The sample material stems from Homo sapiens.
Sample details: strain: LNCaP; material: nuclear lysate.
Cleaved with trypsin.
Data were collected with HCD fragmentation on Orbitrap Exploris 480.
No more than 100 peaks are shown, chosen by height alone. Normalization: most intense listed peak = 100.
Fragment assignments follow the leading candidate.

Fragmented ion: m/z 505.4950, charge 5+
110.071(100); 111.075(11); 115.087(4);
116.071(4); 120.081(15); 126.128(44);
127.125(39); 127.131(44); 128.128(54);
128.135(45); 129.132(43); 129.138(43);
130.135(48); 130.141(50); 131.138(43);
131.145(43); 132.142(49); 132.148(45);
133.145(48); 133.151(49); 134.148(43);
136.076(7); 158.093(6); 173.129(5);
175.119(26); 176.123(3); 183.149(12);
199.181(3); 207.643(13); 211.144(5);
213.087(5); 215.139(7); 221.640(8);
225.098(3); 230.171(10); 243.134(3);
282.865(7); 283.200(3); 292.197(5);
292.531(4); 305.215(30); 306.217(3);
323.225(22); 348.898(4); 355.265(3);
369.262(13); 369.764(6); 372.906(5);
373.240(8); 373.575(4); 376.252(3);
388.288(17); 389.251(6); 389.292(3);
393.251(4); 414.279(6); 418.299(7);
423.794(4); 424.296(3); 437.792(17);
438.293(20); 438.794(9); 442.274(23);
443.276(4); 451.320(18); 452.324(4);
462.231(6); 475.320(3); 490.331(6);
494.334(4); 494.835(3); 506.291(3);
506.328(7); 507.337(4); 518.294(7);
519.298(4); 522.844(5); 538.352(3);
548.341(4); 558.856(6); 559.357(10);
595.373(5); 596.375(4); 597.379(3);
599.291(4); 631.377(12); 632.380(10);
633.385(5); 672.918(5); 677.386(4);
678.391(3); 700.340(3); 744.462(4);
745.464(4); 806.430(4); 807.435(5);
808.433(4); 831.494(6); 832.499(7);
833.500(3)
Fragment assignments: 175.119 = y1, 389.251 = y3, 518.294 = y4, 631.377 = y5, 744.462 = y6, 831.494 = y7, 369.262 = b1^2, 437.792 = b2^2, 292.197 = b2^3, 494.334 = b3^2, 558.856 = b4^2, 372.906 = b4^3, 158.093 = y1-NH3, 110.071 = Imm-H, 305.215 = intact tag, 126.128 = reporter ion, 127.125 = reporter ion, 127.131 = reporter ion, 128.128 = reporter ion, 128.135 = reporter ion, 129.132 = reporter ion, 129.138 = reporter ion, 130.135 = reporter ion, 130.141 = reporter ion, 131.138 = reporter ion, 131.145 = reporter ion, 132.142 = reporter ion, 132.148 = reporter ion, 133.145 = reporter ion, 133.151 = reporter ion, 134.148 = reporter ion, 111.075 = Imm-H 13C, 176.123 = y1 13C, 292.531 = b2^3 13C, 306.217 = intact tag 13C, 369.764 = b1^2 13C, 494.835 = b3^2 13C, 519.298 = y4 13C, 632.380 = y5 13C, 633.385 = y5 13C2
Rank 1: [+304.2071]-K[+304.2071]HLEINPDHSIIETLR
Est. probability: 99%
Next best: n/a
PTMs: a TMTpro tag on the N-terminus and a TMTpro tag on K1 | Elemental formula: C100[13C]14H189N27[15N]4O32 | Calculated mass: 2522.4466 Da | Mass error: -3.2 ppm | Explained intensity: 72% | Bonds covered: 10 of 15 | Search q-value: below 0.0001 | Source protein: Heat shock protein HSP 90-alpha (HSP90AA1, P07900) | Position in protein: 632-647 | Taxon: Homo sapiens | Neutral mass: 2522.439 Da | Stretches of unproven order: I5-H9, T14-L15